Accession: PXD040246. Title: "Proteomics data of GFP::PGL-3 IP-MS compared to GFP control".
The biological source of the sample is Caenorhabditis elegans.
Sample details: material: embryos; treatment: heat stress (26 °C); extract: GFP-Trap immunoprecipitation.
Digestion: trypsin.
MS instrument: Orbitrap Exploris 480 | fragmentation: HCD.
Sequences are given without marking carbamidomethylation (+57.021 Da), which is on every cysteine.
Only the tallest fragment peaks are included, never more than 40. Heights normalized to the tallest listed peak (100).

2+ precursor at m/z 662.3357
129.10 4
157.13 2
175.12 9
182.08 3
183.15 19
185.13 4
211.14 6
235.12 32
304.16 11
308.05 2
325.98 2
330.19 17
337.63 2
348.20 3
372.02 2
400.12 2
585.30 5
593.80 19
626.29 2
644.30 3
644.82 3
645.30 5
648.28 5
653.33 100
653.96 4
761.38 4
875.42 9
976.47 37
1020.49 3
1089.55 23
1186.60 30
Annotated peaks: y1 at 175.12, internal-PI-CO at 183.15, internal-PI at 211.14, b2 at 235.12, y2 at 304.16, b3-H2O at 330.19, b3 at 348.20, y10-NH3++ at 585.30, y10++ at 593.80, prec-H2O++ at 653.33, y7 at 875.42, y8 at 976.47, y9 at 1089.55, y10 at 1186.60
Plausible peptides:
#1 HPITNLNTEER: confident
Chemical formula: C55H90N18O20
Monoisotopic mass: 1322.6579 Da
Cleavages seen: 6 of 10
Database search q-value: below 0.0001
Species: Caenorhabditis elegans
Neutral mass: 1322.657 Da
Stretches of unproven order: N5-E9